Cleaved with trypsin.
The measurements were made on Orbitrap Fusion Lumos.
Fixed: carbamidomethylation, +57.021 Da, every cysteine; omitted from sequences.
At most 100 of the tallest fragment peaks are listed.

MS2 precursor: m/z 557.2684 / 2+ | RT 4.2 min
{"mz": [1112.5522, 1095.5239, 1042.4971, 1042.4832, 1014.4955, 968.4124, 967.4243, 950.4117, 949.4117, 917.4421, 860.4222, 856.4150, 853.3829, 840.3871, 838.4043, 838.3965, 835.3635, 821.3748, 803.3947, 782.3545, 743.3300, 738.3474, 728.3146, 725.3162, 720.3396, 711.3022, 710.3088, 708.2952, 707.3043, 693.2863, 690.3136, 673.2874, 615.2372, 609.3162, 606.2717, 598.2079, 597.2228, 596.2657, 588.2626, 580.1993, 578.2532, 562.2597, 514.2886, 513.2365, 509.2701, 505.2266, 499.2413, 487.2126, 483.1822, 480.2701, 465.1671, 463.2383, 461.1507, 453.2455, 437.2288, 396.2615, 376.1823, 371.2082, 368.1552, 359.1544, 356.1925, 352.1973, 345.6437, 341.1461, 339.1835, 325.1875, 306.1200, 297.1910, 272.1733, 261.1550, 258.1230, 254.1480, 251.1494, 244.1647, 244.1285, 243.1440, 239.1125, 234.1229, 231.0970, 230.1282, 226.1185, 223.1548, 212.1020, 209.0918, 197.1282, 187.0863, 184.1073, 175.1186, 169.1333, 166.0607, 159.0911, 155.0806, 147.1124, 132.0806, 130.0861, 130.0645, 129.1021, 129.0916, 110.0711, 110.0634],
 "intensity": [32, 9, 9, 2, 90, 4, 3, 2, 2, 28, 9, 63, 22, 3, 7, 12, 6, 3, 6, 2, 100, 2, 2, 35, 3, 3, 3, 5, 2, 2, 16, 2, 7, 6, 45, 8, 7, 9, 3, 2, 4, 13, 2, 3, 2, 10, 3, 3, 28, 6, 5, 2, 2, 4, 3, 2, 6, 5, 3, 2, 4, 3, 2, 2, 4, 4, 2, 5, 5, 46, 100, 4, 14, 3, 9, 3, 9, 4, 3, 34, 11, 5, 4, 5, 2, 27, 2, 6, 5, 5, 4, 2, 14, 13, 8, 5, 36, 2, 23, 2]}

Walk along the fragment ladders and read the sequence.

Precursor (2+) at m/z 557.2684: neutral mass 1112.522 Da.

y ions, from the C-terminus, starting at water plus a proton (19.018):
y1 147.1124: +128.0946 = K
y2 261.1550: +114.0426 = N
y3 376.1823: +115.0273 = D
y4 505.2266: +129.0443 = E
y5 606.2717: +101.0451 = T
y6 743.3300: +137.0583 = H
y7 856.4150: +113.0850 = L/I
y8 1042.4971: +186.0821 = W
Delta (MH+ - last y): 71.03 = A

b ions in order from the N-terminus, measured from a proton (1.007):
b2 258.1230: +257.1157 = a mass that would fit A + W, or E + Q
b3 371.2082: +113.0852 = L/I
b5 609.3162: +238.1080 = a mass that would fit H + T
b7 853.3829: +244.0667 = a mass that would fit D + E
b8 967.4243: +114.0414 = N
Gap from the last b ion to MH+ - H2O: 128.09 = K

Peptide: AWIHTEDNK | calculated mass: 1112.525 Da. These steps cannot tell L from I.

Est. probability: 0.99
Matched peaks: 110.0711 -> H immonium; 129.1021 -> y1-H2O; 130.0861 -> y1-NH3; 147.1124 -> y1; 159.0911 -> W immonium; 223.1548 -> int(IH-CO); 230.1282 -> a2; 231.0970 -> int(TE); 239.1125 -> int(HT); 243.1440 -> y2-H2O; 244.1285 -> y2-NH3; 251.1494 -> int(IH); 258.1230 -> b2; 261.1550 -> y2; 352.1973 -> int(IHT); 359.1544 -> y3-NH3; 368.1552 -> int(HTE); 371.2082 -> b3; 376.1823 -> y3; 437.2288 -> int(WIH); 483.1822 -> int(HTED); 487.2126 -> y4-H2O; 505.2266 -> y4; 513.2365 -> y8-NH3++; 588.2626 -> y5-H2O; 606.2717 -> y5; 609.3162 -> b5; 720.3396 -> b6-H2O; 725.3162 -> y6-H2O; 743.3300 -> y6; 838.4043 -> y7-H2O; 853.3829 -> b7; 856.4150 -> y7; 949.4117 -> b8-H2O; 967.4243 -> b8; 1042.4971 -> y8